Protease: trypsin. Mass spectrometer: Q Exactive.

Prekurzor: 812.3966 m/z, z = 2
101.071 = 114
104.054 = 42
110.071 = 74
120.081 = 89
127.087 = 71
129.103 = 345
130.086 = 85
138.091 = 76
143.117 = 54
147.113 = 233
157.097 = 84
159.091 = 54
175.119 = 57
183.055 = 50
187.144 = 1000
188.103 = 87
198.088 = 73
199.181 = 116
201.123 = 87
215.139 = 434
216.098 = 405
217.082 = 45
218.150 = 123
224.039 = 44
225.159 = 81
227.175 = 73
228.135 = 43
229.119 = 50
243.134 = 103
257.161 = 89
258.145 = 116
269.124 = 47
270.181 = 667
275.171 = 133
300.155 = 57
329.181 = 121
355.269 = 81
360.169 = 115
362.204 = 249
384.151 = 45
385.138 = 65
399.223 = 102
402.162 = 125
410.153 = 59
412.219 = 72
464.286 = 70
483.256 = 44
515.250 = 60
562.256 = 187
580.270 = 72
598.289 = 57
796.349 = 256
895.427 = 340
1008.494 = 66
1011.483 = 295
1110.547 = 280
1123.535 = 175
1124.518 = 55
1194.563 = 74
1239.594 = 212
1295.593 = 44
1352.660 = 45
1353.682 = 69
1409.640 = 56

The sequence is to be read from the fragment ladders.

Neutral mass 1622.779 Da (precursor m/z 812.3966, 2+).

y series, C-terminal residue first, counted from water plus a proton (19.018):
y1 147.113: +128.095 = K
y2 275.171: +128.058 = Q
y3 362.204: +87.033 = S
y(n) 580.270: +218.066 = a gap consistent with A + M(+15.99), or M + S
y(n) 796.349: +216.079 = a gap consistent with C + L/I, or D + T, or E + S
y(n) 895.427: +99.078 = V
y(n) 1008.494: +113.067 = L/I
y(n) 1123.535: +115.041 = D
y(n) 1194.563: +71.028 = A
y(n) 1295.593: +101.030 = T
y(n) 1409.640: +114.047 = N
How far from the last y ion to MH+? 214.15 = a gap consistent with L/I + T

b-ion series, N-terminus onward, starting at 1.007 (a proton):
b2 215.139: +214.132 = a gap consistent with L/I + T
b3 329.181: +114.042 = N

These steps get as far as [gap 214.132]NTADLV[gap 216.079][gap 218.066]SQK, leaving the gaps open. L = Leu or Ile.

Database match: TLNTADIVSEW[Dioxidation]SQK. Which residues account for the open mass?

The gap of 214.132 is TL, calculated 214.132.
The gap of 216.079 is SE, calculated 216.075.
The gap of 218.066 is W[Dioxidation], calculated 218.069.
Whole peptide: calculated 1622.779 Da, measured 1622.779.

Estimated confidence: 90%
Peaks accounted for: 187.144: a2 | 215.139: b2 | 216.098: internal NT | 129.103: y1-H2O | 895.427: y7 | 796.349: y6 | 362.204: y3 | 147.113: y1 | 562.256: y9++ | 1123.535: y9 | 275.171: y2 | 402.162: internal NTAD | 329.181: b3 | 258.145: y2-NH3 | 101.071: Imm-Q | 399.223: internal ADIV | 257.161: y2-H2O | 201.123: internal DI-CO | 188.103: internal NT-CO | 130.086: y1-NH3 | 1194.563: y10 | 198.088: internal NT-H2O | 580.270: y4 | 412.219: b4-H2O | 1008.494: y8 | 300.155: internal ADI | 598.289: b6-H2O | 1409.640: y12 | 159.091: Imm-W | 229.119: internal DI | 217.082: internal SE | 1295.593: y11 | 483.256: b5-H2O | 228.135: internal LN